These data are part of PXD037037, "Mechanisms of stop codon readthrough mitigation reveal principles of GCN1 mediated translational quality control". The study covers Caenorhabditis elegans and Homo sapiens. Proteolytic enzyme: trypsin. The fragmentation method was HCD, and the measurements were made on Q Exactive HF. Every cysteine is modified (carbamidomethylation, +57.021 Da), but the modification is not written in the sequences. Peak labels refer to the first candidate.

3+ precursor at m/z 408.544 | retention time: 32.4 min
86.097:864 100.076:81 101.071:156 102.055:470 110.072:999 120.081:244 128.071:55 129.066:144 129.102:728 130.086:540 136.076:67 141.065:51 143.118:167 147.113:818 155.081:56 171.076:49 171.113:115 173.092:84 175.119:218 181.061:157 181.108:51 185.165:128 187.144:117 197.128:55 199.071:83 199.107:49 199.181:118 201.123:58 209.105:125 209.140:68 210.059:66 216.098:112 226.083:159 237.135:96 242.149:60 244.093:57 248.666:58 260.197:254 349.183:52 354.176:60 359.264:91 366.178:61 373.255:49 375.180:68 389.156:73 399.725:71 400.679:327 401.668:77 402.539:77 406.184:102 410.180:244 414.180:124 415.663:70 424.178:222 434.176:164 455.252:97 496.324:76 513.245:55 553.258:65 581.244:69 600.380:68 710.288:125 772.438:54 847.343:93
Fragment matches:
110.072  imm. H
86.097  imm. L/I
147.113  y1+
129.102  y1-H2O+
130.086  y1-NH3+
102.055  a1+
260.197  y2+
120.081  imm. F
424.178  b7-H2O++
434.176  b4-H2O+
226.083  b2-H2O+
209.105  AH internal
710.288  b6-H2O+
414.180  HFE internal
216.098  a2+
455.252  y7++
237.135  HV internal
847.343  b7-H2O+
359.264  y3+
402.539  p-H2O+++
496.324  y4+
581.244  b5-H2O+
209.140  HV-CO internal
366.178  EHV internal
248.666  y4++
244.093  b2+
513.245  FEHV internal
772.438  y6+
181.108  AH-CO internal
Assignment: ENAHFEHVIK
Match confidence: confident, 99%
Also possible: none found
Monoisotopic mass: 1222.6095 Da; Backbone bonds with an ion: 7 of 9; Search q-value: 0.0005; Protein: glutamate--tRNA ligase (ears-1, Q23315)